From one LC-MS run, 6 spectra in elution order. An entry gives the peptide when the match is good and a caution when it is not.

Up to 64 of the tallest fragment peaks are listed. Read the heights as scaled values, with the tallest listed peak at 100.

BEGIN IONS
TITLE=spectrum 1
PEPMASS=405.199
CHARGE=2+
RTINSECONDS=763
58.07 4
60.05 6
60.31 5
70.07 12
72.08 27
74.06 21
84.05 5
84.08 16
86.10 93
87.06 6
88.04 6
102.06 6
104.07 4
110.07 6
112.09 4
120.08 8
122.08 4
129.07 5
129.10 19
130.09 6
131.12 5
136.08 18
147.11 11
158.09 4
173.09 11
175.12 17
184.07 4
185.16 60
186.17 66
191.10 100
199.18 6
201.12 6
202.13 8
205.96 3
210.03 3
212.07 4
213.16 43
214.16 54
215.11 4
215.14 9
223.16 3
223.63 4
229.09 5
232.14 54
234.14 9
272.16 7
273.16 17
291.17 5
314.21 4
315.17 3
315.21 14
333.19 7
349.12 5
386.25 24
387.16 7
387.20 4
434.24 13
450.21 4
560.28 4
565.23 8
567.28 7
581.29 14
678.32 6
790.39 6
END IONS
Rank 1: NNFTTGR (99%)
Chemical formula: C33H52N12O12; Matched intensity: 16%
Fragment annotation:
175.12  y1
232.14  y2
333.19  y3
434.24  y4
229.09  b2
158.09  y1-NH3
215.11  y2-NH3
678.32  y6-NH3
212.07  b2-NH3
87.06  a1
74.06  imm(T)
112.09  imm(R-NH3)
120.08  imm(F)

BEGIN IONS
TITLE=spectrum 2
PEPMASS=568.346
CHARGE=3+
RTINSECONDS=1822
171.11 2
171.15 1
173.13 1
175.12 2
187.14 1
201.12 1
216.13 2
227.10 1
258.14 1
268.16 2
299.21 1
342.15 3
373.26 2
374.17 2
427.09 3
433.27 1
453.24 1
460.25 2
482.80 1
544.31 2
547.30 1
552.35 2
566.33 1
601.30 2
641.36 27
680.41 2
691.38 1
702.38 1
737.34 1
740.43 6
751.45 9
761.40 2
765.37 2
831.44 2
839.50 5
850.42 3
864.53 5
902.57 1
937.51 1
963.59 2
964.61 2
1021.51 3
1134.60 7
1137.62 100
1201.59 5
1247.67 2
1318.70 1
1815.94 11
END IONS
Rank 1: KVAPGVQALVVPGSGPVK (90%)
Chemical formula: C78H135N21O21; Matched intensity: 26%
Fragment annotation:
544.31  y6
641.36  y7
740.43  y8
839.50  y9
299.21  b3
552.35  b6
680.41  b7
751.45  b8
864.53  b9
268.16  b6-NH3 2+
566.33  internal-PGVQAL

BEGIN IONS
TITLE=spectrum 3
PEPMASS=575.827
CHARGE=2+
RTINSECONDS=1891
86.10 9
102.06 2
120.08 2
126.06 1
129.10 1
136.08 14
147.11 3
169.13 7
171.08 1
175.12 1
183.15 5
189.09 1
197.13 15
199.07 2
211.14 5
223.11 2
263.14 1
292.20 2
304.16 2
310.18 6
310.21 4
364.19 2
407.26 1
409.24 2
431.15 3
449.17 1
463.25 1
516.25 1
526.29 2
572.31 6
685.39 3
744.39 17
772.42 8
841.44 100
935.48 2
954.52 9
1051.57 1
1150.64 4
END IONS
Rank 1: VPLPPLTEER (99%)
Chemical formula: C52H87N13O16; Matched intensity: 77%
Fragment annotation:
175.12  y1
304.16  y2
744.39  y6
841.44  y7
954.52  y8
1051.57  y9
526.29  y9 2+
197.13  b2
310.21  b3
407.26  b4
516.25  y4-H2O
364.19  y6-NH3 2+
292.20  b3-H2O
169.13  a2
1150.64  parent
183.15  internal-PL-CO
211.14  internal-PL
409.24  internal-PPLT
86.10  imm(L/I)
102.06  imm(E)

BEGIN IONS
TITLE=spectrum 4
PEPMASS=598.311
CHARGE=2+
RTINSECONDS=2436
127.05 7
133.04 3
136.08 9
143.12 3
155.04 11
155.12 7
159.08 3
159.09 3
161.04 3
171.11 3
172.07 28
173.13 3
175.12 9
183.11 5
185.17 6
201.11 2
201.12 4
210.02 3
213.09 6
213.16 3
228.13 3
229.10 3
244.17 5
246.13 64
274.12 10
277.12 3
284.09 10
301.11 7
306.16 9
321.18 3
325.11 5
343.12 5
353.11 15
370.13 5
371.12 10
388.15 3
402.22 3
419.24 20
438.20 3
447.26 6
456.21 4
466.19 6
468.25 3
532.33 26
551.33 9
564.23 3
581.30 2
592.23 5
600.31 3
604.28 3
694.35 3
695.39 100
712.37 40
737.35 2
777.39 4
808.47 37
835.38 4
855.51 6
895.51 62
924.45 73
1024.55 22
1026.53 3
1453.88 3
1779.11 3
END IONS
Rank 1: GNESIYLLMR (99%)
Chemical formula: C52H86N14O16S; Matched intensity: 52%
Fragment annotation:
175.12  y1
306.16  y2
419.24  y3
532.33  y4
695.39  y5
808.47  y6
895.51  y7
1024.55  y8
172.07  b2
301.11  b3
388.15  b4
402.22  y3-NH3
155.04  b2-NH3
284.09  b3-NH3
370.13  b4-H2O
371.12  b4-NH3
173.13  internal-SI-CO
183.11  internal-SI-H2O
201.12  internal-SI
136.08  imm(Y)

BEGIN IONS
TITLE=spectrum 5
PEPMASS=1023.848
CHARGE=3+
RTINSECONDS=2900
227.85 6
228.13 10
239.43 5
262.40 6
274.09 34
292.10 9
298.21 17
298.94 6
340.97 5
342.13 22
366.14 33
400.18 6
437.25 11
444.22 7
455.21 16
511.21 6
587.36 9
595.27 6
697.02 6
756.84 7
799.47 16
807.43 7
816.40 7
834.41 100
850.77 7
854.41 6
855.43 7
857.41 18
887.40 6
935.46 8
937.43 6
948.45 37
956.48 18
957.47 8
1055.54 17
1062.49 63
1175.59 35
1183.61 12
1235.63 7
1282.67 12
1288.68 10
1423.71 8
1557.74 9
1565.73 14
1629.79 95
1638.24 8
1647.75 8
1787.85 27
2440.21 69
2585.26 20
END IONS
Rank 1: IAIMQNGEVVQVGTPDEILNNPANDYVR (45%); IAIMQNGEVVQVGTPDEIINNPANDYVR (45%)
Fragment annotation for the leading candidate:
437.25  y3
834.41  y7
948.45  y8
1062.49  y9
1175.59  y10
1288.68  y11
1629.79  y14
1787.85  y16
298.21  b3
857.41  b8
956.48  b9
1055.54  b10
1183.61  b11
1282.67  b12
816.40  y7-H2O
935.46  y17-NH3 2+
1423.71  b14-NH3
228.13  internal-VQ
342.13  internal-PDE
444.22  internal-AIMQ
455.21  internal-PDEI

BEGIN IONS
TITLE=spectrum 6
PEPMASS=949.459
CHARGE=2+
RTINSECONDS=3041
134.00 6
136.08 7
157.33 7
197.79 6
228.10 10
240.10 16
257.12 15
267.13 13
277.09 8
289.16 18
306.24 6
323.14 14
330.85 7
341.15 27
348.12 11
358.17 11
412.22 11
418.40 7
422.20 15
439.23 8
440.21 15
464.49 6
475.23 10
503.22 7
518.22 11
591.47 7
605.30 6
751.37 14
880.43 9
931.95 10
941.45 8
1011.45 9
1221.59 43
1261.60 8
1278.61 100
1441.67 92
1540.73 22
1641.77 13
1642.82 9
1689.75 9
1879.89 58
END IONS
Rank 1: QQTVYGPLMEYIADNR (99%)
Chemical formula: C83H128N22O27S; Matched intensity: 63%
Fragment annotation:
289.16  y2
475.23  y4
751.37  y6
880.43  y7
1011.45  y8
1221.59  y10
1278.61  y11
1441.67  y12
1540.73  y13
1641.77  y14
257.12  b2
358.17  b3
1261.60  y11-NH3
240.10  b2-NH3
341.15  b3-NH3
439.23  b4-H2O
440.21  b4-NH3
136.08  imm(Y)

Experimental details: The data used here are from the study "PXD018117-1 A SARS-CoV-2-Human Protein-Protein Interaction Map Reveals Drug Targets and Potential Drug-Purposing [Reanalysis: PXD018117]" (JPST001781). The protein sample was treated with trypsin for digestion. MS instrument: Q Exactive Plus.